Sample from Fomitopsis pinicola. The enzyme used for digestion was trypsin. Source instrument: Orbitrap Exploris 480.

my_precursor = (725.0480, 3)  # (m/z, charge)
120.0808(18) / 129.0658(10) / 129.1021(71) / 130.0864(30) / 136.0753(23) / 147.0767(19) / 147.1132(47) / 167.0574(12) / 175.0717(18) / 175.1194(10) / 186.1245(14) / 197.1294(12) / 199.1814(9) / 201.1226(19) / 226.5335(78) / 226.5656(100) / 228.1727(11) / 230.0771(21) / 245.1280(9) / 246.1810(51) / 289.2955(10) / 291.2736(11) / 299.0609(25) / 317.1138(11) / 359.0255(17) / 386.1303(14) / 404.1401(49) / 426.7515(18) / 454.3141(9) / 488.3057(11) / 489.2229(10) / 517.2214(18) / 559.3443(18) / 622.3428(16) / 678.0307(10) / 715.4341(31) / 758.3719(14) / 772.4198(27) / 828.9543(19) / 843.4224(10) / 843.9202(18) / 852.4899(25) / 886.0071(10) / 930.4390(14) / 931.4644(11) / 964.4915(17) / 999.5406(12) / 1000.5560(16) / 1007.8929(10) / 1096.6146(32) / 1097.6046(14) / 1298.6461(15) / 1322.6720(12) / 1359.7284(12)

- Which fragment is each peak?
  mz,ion
120.0808,imm F
129.1021,y1-H2O
130.0864,y1-NH3
147.0767,a2
147.1132,y1
175.0717,b2
186.1245,internal GK
228.1727,y2-H2O
230.0771,internal ND
245.1280,internal FP
246.1810,y2
386.1303,b4-H2O
404.1401,b4
426.7515,y8++
488.3057,y4
517.2214,b5
559.3443,y5
622.3428,y11++
715.4341,y7
758.3719,b14++
772.4198,y14++
828.9543,y15++
843.4224,b16++
843.9202,b16++ iso1
852.4899,y8
930.4390,b9
964.4915,b18++
1096.6146,y10

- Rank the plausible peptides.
  SSNDLLGKDFPFHGVALEVK, 99%

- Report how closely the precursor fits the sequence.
  The calculated m/z is 725.0478, so the error is +0.3 ppm.

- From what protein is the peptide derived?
  Voltage-dependent ion-selective channel (DAEQUDRAFT_729276, A0A165NQB7, Daedalea quercina), residues 17 to 36; it is shared, with other genes numbering 1.